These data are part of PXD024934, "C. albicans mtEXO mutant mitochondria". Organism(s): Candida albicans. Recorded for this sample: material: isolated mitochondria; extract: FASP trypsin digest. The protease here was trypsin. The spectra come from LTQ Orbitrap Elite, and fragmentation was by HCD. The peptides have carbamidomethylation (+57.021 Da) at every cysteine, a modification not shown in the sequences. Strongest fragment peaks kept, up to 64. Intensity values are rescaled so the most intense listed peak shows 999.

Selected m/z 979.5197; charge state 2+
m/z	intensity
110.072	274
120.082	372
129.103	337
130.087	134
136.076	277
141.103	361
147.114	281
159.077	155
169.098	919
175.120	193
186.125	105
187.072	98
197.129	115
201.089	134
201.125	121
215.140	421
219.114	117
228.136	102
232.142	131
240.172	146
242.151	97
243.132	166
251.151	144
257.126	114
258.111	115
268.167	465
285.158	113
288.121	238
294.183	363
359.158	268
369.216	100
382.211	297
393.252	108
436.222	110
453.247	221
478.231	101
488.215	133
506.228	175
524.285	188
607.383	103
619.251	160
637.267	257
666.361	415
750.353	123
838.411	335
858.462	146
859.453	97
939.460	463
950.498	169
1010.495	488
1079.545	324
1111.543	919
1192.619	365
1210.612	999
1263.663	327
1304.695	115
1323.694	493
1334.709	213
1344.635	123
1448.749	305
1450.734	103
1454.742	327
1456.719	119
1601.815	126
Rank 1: EIPAVNAAIENNDTLVFK (confidence 0.98)
Mods: none
Formula: C87H140N22O29
Monoisotopic mass: 1957.0157 Da
Backbone bonds with an ion: 11 of 17
Precursor neutral mass: 1957.025 Da
Order not fixed by the main ion series: E1-I2, P3-V5, N11-D13, T14-L15
Matched peaks: 147.114 [y1]; 294.183 [y2]; 393.252 [y3]; 607.383 [y5]; 950.498 [y8]; 1079.545 [y9]; 1192.619 [y10]; 1263.663 [y11]; 1334.709 [y12]; 1448.749 [y13]; 858.462 [y16++]; 243.132 [b2]; 129.103 [y1-H2O]; 130.087 [y1-NH3]; 1601.815 [y15-NH3]; 215.140 [a2]; 257.126 [int. NAA]; 268.167 [int. PAV]; 285.158 [int. AVN]; 382.211 [int. PAVN]; 453.247 [int. PAVNA]; 524.285 [int. PAVNAA]; 120.082 [F immonium]
Another precursor seems to contribute: TGEAFMIVTATGDSTFVGR (2+, m/z 980.48): 159.077 [b2]; 175.120 [y1]; 232.142 [y2]; 288.121 [b3]; 359.158 [b4]; 506.228 [b5]; 637.267 [b6]; 666.361 [y6]; 750.353 [b7]; 838.411 [y8]; 939.460 [y9]; 1010.495 [y10]; 1111.543 [y11]; 1210.612 [y12]; 1323.694 [y13]; 1454.742 [y14]